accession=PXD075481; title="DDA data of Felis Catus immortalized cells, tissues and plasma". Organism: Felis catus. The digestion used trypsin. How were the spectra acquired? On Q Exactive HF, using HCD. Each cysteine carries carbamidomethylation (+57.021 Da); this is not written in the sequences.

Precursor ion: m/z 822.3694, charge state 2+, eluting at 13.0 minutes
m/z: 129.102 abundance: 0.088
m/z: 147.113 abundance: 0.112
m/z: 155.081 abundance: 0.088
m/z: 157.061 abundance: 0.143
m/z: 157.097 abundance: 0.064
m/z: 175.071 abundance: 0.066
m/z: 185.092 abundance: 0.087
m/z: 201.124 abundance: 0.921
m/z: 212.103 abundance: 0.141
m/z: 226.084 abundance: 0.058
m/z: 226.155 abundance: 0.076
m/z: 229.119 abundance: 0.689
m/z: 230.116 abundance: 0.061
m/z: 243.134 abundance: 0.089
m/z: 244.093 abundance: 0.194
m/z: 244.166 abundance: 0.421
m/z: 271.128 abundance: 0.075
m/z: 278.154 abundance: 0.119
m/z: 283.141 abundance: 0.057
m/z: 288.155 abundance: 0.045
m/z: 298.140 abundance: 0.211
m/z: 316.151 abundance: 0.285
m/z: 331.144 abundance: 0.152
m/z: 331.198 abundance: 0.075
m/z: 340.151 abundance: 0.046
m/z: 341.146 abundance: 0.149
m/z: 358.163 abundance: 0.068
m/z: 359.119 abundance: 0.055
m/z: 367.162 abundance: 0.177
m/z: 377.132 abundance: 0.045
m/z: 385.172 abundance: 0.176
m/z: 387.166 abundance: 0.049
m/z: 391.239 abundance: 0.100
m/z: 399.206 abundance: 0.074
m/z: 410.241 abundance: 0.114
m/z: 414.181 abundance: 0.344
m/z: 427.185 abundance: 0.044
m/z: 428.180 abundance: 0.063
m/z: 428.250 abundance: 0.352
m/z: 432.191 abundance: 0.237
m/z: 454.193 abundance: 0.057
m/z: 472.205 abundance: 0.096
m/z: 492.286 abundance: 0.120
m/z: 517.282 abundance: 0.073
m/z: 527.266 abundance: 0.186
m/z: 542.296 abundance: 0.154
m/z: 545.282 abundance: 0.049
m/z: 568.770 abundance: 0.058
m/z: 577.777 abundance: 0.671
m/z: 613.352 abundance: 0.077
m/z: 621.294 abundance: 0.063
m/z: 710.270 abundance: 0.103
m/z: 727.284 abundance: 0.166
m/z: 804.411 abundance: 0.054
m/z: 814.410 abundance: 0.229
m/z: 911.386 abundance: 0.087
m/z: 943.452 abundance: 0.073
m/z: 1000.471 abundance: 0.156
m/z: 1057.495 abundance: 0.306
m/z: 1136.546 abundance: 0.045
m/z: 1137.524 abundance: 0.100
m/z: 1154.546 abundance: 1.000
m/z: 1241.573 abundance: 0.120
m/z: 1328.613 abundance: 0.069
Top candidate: DLSSSPGGESNANPSPK, probability 90%
Mods: none
Elemental formula: C66H106N20O29
Explained intensity: 75%
Cleavages seen: 13 of 16
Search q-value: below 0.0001
Protein: Proline rich transmembrane protein 2 (PRRT2, A0ABI7ZEH9)
Position in protein: 113-129
Protein's organism: Felis catus
Precursor neutral mass: 1642.724 Da
Marked peaks:
m/z 129.102: y(1)-H2O
m/z 147.113: y(1)
m/z 155.081: internal-PG
m/z 157.061: internal-SS-H2O
m/z 157.097: internal-SP-CO
m/z 175.071: internal-SS
m/z 185.092: internal-SP
m/z 201.124: a(2)
m/z 212.103: internal-NP
m/z 226.084: internal-GGE-H2O
m/z 226.155: y(2)-H2O
m/z 229.119: b(2)
m/z 244.093: internal-GGE
m/z 244.166: y(2)
m/z 283.141: internal-ANP
m/z 288.155: a(3)
m/z 298.140: b(3)-H2O
m/z 316.151: b(3)
m/z 331.198: y(3)
m/z 341.146: internal-PGGE
m/z 385.172: b(4)-H2O
m/z 387.166: internal-SNAN
m/z 410.241: y(4)-H2O
m/z 428.180: internal-PGGES
m/z 428.250: y(4)
m/z 472.205: b(5)-H2O
m/z 542.296: y(5)
m/z 568.770: y(12)-H2O 2+
m/z 577.777: y(12) 2+
m/z 621.294: y(13) 2+
m/z 814.410: y(8)
m/z 943.452: y(9)
m/z 1000.471: y(10)
m/z 1057.495: y(11)
m/z 1136.546: y(12)-H2O
m/z 1137.524: y(12)-NH3
m/z 1154.546: y(12)
m/z 1241.573: y(13)
m/z 1328.613: y(14)